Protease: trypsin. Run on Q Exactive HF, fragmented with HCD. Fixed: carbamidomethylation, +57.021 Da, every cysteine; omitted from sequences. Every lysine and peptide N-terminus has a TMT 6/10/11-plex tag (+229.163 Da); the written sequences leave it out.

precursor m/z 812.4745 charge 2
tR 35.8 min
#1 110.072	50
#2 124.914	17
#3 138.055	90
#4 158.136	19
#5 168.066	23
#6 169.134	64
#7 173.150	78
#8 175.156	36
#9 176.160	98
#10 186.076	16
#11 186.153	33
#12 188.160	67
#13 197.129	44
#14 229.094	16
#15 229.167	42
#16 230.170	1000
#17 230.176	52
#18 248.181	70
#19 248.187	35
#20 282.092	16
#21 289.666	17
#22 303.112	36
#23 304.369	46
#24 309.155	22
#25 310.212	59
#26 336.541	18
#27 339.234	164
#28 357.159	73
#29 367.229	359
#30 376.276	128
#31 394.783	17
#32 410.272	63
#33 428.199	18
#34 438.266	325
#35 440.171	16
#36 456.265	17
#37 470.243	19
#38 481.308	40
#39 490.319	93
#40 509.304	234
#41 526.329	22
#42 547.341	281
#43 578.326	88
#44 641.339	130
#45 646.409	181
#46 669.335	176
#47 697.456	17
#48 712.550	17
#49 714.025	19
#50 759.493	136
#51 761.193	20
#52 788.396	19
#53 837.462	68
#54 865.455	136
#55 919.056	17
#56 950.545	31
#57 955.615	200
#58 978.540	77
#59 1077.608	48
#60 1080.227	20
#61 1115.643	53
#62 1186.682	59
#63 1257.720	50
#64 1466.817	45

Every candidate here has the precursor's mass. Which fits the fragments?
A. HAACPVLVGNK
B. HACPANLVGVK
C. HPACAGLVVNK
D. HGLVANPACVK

Choose A, HAACPVLVGNK. Looking at matched b and y ions, we get 16 for A, 5 for B, 4 for C and 3 for D.

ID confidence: confident, 99%
Peak assignments:
  230.17 tag ion
  367.23 b1+
  438.27 b2+
  547.34 y3+
  509.30 b3+
  955.62 y7+
  646.41 y4+
  669.34 b4+
  339.23 a1+
  759.49 y5+
  865.46 b6+
  641.34 a4+
  376.28 y1+
  490.32 y2+
  978.54 b7+
  357.16 int(CPV)
  837.46 a6+
  169.13 int(PV-CO)
  410.27 a2+
  310.21 int(PVL)
  1186.68 y9+
  1115.64 y8+
  110.07 immonium H
  1257.72 y10+
  1077.61 b8+
  197.13 int(PV)
  481.31 a3+
  303.11 int(AAC)
  950.55 a7+
  470.24 int(CPVL)
  428.20 int(ACPV)